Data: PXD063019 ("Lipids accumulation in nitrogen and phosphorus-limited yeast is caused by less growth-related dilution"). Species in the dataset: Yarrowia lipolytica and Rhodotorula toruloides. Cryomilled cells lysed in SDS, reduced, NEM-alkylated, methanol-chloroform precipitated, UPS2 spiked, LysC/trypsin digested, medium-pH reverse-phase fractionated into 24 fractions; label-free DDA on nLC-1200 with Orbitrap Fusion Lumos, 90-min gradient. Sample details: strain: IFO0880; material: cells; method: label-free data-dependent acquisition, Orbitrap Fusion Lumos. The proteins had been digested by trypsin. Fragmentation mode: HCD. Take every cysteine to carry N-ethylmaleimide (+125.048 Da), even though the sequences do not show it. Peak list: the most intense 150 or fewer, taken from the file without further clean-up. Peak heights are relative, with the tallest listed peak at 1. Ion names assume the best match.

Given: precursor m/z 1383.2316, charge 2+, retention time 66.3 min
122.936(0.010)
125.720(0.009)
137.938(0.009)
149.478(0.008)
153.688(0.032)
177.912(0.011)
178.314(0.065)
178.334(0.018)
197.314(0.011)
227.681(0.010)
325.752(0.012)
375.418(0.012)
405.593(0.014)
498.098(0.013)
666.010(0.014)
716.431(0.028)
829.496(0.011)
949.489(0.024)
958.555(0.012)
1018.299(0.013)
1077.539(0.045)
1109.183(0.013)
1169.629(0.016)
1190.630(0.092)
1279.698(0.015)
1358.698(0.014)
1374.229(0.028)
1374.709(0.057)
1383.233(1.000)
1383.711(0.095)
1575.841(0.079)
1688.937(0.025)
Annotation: 716.43 y6, 958.56 y8 +EI, 1279.70 y11 +YTG, 1575.84 y15, 1688.94 y16 +L, 1169.63 y22(2+), 949.49 b10, 1077.54 b11 +Q, 1190.63 b12 +L, 1358.70 b14 +PA, 1374.23 parent-H2O(2+), 1374.71 parent-NH3(2+), 1383.23 parent(2+)
Best hit: GISVAAQNAHQLPAGAYTGEISLQQLK [fairly high, 90%]
PTMs: none; Elemental formula: C121H197N35O39; Mass error: -0.8 ppm; Backbone bonds with an ion: 8 of 26; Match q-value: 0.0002; Precursor neutral mass: 2764.449 Da; Order taken from the database: G1-A5, A6-H10, P13-A14, G15-A16, Y17-G19, E20-I21, S22-K27